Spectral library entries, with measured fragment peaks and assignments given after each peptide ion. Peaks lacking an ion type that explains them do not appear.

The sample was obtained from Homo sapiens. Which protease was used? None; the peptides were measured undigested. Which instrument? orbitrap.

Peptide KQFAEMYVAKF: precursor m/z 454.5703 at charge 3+
<pre>
	101.108 = 0.012 = a1
	102.056 = 0.108 = imm(E)
	104.054 = 0.452 = imm(M)
	120.081 = 0.123 = imm(F)
	136.076 = 1.000 = imm(Y)
	166.087 = 0.038 = y1
	173.093 = 0.027 = internal AE-CO
	200.140 = 0.462 = internal AK
	201.087 = 0.031 = internal AE
	219.114 = 0.027 = internal FA
	235.145 = 0.142 = internal YV-CO
	239.150 = 0.012 = b2-H2O
	240.135 = 0.036 = b2-NH3
	257.161 = 0.050 = b2
	263.140 = 0.096 = internal YV
	267.117 = 0.080 = internal MY-CO
	276.135 = 0.023 = internal QF
	277.156 = 0.043 = y2-NH3
	294.182 = 0.349 = y2
	295.112 = 0.055 = internal MY
	299.209 = 0.039 = internal VAK
	332.128 = 0.011 = internal AEM
	334.177 = 0.038 = internal YVA
	347.172 = 0.044 = internal QFA
	348.153 = 0.073 = internal FAE
	365.220 = 0.418 = y3
	387.204 = 0.014 = b3-NH3
	394.181 = 0.019 = internal MYV
	404.230 = 0.088 = b3
	457.251 = 0.015 = b4-H2O
	458.239 = 0.018 = b4-NH3
	464.289 = 0.377 = y4
	475.268 = 0.139 = b4
	479.197 = 0.031 = internal FAEM
	576.319 = 0.016 = a5
	586.297 = 0.071 = b5-H2O
	587.289 = 0.069 = b5-NH3
	604.310 = 0.516 = b5
	627.352 = 0.302 = y5
	717.339 = 0.033 = b6-H2O
	718.330 = 0.040 = b6-NH3
	735.348 = 0.365 = b6
	758.399 = 0.030 = y6
	880.400 = 0.014 = b7-H2O
	898.414 = 0.059 = b7
</pre>
Estimated confidence: 99%

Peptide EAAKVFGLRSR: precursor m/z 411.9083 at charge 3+
<pre>
	86.097 = 0.105 = imm(L/I)
	102.055 = 0.072 = a1
	112.087 = 0.028 = imm(R-NH3)
	120.081 = 0.082 = imm(F)
	173.093 = 0.113 = a2
	175.120 = 0.076 = y1
	183.077 = 0.058 = b2-H2O
	200.140 = 0.070 = internal AK
	201.087 = 0.042 = b2
	262.151 = 0.019 = y2
	294.683 = 0.029 = y5^2
	359.704 = 0.020 = y6-NH3^2
	401.227 = 0.021 = y3-NH3
	406.238 = 0.074 = p-NH3^3
	414.247 = 0.237 = internal GLRS
	481.275 = 0.052 = b5-H2O
	508.806 = 0.031 = y9-NH3^2
	571.333 = 0.065 = y5-NH3
	718.399 = 0.076 = y6-NH3
	735.428 = 0.462 = y6
	817.471 = 0.040 = y7-NH3
	834.501 = 1.000 = y7
	945.571 = 0.157 = y8-NH3
	962.590 = 0.573 = y8
	1033.627 = 0.874 = y9
	1104.667 = 0.344 = y10
</pre>
Estimated confidence: 99%

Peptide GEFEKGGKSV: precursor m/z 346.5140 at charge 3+
<pre>
	72.080 = 0.427 = imm(V)
	84.045 = 0.214 = imm(E-H2O)
	84.082 = 0.249 = imm(K-NH3)
	101.108 = 0.010 = imm(K)
	102.056 = 0.458 = imm(E)
	118.087 = 0.184 = y1
	120.081 = 1.000 = imm(F)
	159.077 = 0.946 = a2
	186.124 = 0.070 = internal KG
	187.072 = 0.385 = b2
	187.108 = 0.101 = y2-H2O
	205.119 = 0.219 = y2
	240.135 = 0.184 = internal EK-H2O
	243.145 = 0.123 = internal KGG
	249.124 = 0.494 = internal EF-CO
	258.144 = 0.017 = internal EK
	259.107 = 0.052 = internal EF-H2O
	277.118 = 0.165 = internal EF
	284.491 = 0.014 = y8^3
	330.179 = 0.112 = internal GGKS
	333.216 = 0.014 = y3
	352.701 = 0.057 = y7^2
	371.242 = 0.165 = internal KGGK
	390.237 = 0.042 = y4
	429.247 = 0.023 = y5-H2O
	447.256 = 0.364 = y5
	462.236 = 0.017 = internal FEKG
	481.750 = 0.075 = y9-H2O^2
	557.338 = 0.018 = y6-H2O
	558.327 = 0.165 = y6-NH3
	575.352 = 0.683 = y6
	686.381 = 0.478 = y7-H2O
	704.396 = 0.111 = y7
	833.449 = 0.043 = y8-H2O
	851.464 = 0.608 = y8
</pre>
Estimated confidence: 99%

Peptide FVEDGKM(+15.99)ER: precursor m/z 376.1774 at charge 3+
<pre>
	84.045 = 0.011 = imm(E-H2O)
	84.081 = 0.030 = imm(K-NH3)
	112.087 = 0.017 = imm(R-NH3)
	120.081 = 1.000 = imm(F)
	175.119 = 0.080 = y1
	186.124 = 0.048 = internal GK
	201.124 = 0.107 = internal VE-CO
	219.150 = 0.306 = a2
	227.066 = 0.019 = internal ED-H2O
	229.118 = 0.049 = internal VE
	245.076 = 0.016 = internal ED
	247.145 = 0.038 = b2
	304.161 = 0.034 = y2
	387.199 = 0.123 = y3-CH4SO
	451.197 = 0.088 = y3
	572.314 = 0.194 = y5-CH4SO
	636.312 = 0.249 = y5
	687.345 = 0.083 = y6-CH4SO
	751.344 = 0.258 = y6
	816.380 = 0.110 = y7-CH4SO
	862.374 = 0.326 = y7-H2O
	880.377 = 0.178 = y7
	979.451 = 0.139 = y8
</pre>
Estimated confidence: 99%

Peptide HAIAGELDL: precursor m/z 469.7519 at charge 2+
<pre>
	84.045 = 0.030 = imm(E-H2O)
	86.097 = 1.000 = imm(L/I)
	88.040 = 0.068 = imm(D)
	102.055 = 0.037 = imm(E)
	110.072 = 0.123 = imm(H)
	132.102 = 0.346 = y1
	181.109 = 0.041 = a2
	187.072 = 0.019 = internal GE
	209.104 = 0.238 = b2
	215.140 = 0.076 = internal EL-CO
	229.119 = 0.139 = y2-H2O
	243.134 = 0.057 = internal EL
	247.129 = 0.217 = y2
	304.178 = 0.076 = b3-H2O
	322.188 = 0.099 = b3
	393.225 = 0.093 = b4
	450.248 = 0.062 = b5
	551.292 = 0.068 = a6
	561.276 = 0.025 = b6-H2O
	579.289 = 0.479 = b6
	664.375 = 0.038 = a7
	674.366 = 0.012 = b7-H2O
	692.377 = 0.072 = b7
	789.398 = 0.012 = b8-H2O
	807.402 = 0.150 = b8
</pre>
Estimated confidence: 99%

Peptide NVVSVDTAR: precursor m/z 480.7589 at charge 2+
<pre>
	72.082 = 0.292 = imm(V)
	87.056 = 0.023 = a1
	88.040 = 0.084 = imm(D)
	159.113 = 0.014 = internal VS-CO
	169.097 = 0.142 = internal VS-H2O
	175.120 = 0.077 = y1
	186.124 = 0.987 = a2
	187.109 = 0.027 = internal VS
	214.119 = 0.390 = b2
	313.187 = 0.067 = b3
	330.177 = 0.011 = y3-NH3
	347.204 = 0.174 = y3
	462.231 = 0.094 = y4
	561.299 = 0.095 = y5
	630.323 = 0.010 = y6-H2O
	648.332 = 0.622 = y6
	729.394 = 0.024 = y7-H2O
	747.399 = 1.000 = y7
</pre>
Estimated confidence: 99%